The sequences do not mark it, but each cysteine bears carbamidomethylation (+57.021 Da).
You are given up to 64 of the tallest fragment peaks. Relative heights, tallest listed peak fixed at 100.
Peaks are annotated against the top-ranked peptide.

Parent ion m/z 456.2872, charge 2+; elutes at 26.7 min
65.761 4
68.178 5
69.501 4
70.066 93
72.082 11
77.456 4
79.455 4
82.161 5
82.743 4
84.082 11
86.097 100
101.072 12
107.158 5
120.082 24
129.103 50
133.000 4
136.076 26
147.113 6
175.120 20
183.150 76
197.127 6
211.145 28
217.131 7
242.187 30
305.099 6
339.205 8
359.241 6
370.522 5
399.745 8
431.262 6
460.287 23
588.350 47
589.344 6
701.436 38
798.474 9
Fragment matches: 175.120 is y1, 359.241 is y3, 460.287 is y4, 588.350 is y5, 701.436 is y6, 798.474 is y7, 399.745 is y7^2, 211.145 is b2, 183.150 is a2, 339.205 is int PLQ, 70.066 is Imm-P, 86.097 is Imm-L/I, 101.072 is Imm-Q
Sequence: IPLQTLAR (prob. 99%)
Modifications: none | Monoisotopic mass: 910.5600 Da | Mass error: -0.2 ppm | Backbone bonds with an ion: 6 of 7 | Protein: Large ribosomal subunit protein mL44 (SMACR_00917, A0A8S8ZWU2) | Position in protein: 98-105 | Neutral mass: 910.560 Da

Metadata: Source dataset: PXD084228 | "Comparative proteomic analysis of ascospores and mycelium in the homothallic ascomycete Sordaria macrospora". The sample was sourced from Sordaria macrospora. The study compares the proteomes of wild-type Sordaria macrospora sexual spores (ascospores) and vegetative mycelium to understand spore stress resistance. Three biological replicates per stage were analysed by label-free quantitative LC-MS after gel fractionation of each sample. Experimental condition: genotype: wild type; medium: SWG medium. Digestion: trypsin. Instrument: Q Exactive HF; fragmentation: HCD.